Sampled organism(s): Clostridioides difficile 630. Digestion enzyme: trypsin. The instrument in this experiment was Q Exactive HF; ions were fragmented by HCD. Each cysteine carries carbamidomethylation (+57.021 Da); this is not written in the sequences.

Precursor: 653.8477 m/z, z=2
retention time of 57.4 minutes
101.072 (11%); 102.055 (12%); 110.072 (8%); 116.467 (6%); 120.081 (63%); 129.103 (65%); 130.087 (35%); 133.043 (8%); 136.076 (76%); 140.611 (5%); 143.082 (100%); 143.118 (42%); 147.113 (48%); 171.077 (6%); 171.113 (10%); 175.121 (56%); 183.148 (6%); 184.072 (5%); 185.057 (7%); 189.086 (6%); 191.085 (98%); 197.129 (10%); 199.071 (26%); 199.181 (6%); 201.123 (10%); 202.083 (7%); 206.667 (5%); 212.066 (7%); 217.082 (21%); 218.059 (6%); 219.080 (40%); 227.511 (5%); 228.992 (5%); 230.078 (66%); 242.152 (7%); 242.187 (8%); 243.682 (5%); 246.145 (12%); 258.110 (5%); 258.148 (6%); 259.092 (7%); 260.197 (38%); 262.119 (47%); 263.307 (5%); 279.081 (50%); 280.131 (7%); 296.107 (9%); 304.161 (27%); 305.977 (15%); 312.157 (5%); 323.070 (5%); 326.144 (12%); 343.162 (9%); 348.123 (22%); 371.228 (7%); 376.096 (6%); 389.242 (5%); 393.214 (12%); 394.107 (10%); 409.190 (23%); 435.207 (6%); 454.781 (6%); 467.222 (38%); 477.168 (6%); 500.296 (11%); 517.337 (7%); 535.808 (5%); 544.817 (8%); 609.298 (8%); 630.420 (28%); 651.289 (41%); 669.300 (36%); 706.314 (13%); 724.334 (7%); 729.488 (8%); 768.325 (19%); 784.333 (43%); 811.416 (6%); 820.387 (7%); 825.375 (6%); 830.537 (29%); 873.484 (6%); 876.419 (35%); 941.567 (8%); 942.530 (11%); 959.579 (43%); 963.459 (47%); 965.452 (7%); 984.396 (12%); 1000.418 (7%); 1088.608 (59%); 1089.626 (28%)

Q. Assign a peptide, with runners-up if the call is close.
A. SMEETVLKELK 99%

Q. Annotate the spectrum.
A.
  191.085 a2
  129.103 y1-H2O
  147.113 y1
  959.579 y8
  219.080 b2
  260.197 y2
  130.087 y1-NH3
  830.537 y7
  630.420 y5
  348.123 b3
  102.055 immonium E
  544.817 y9++
  941.567 y8-H2O
  729.488 y6
  242.187 y2-H2O
  371.228 y3-H2O
  517.337 y4
  477.168 b4
  535.808 y9-H2O++
  389.242 y3